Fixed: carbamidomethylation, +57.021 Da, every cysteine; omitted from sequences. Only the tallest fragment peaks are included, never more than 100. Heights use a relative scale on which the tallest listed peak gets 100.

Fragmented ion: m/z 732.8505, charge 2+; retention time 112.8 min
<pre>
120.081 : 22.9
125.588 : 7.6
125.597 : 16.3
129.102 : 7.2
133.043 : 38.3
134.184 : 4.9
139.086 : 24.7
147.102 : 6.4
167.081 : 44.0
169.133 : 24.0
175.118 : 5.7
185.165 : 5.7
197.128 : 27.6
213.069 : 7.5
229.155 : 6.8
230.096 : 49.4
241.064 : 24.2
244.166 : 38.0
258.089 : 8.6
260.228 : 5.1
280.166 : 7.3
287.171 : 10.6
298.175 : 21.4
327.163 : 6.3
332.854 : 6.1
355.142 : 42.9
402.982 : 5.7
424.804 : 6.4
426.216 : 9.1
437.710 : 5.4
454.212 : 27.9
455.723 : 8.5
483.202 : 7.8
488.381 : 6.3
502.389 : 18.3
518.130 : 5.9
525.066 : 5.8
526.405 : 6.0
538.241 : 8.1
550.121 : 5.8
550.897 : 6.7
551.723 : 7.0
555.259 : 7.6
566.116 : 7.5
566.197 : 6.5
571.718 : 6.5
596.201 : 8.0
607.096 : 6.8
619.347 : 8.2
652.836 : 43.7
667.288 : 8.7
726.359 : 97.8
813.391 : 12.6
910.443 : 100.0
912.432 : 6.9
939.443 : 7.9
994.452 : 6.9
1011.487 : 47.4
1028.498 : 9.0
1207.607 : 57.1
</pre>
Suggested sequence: CPPVTPSPPCQPK
Estimated confidence: near certain
PTMs: only the fixed ones | Chemical formula: C63H101N17O19S2 | Intensity explained: 66% | Backbone bonds with an ion: 8 of 12 | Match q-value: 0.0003
Annotation: 129.102: y1-H2O | 133.043: a1 | 169.133: int PV-CO | 197.128: int PV | 230.096: a2 | 244.166: y2 | 258.089: b2 | 280.166: int PVT-H2O | 298.175: int PVT | 355.142: b3 | 426.216: a4 | 454.212: b4 | 455.723: y8^2 | 483.202: int PPCQ | 555.259: b5 | 652.836: y12^2 | 667.288: int PSPPCQ | 726.359: y6 | 813.391: y7 | 910.443: y8 | 994.452: y9-NH3 | 1011.487: y9 | 1207.607: y11

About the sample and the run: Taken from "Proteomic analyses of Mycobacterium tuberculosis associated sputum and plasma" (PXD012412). Species listed for the study: Mycobacterium tuberculosis and Homo sapiens. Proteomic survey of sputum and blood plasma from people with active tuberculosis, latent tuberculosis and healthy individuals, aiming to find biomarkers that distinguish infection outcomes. Conditions of this sample: extract: FASP tryptic digest. Protease used: trypsin. Mass spectrometer Q Exactive, fragmentation HCD.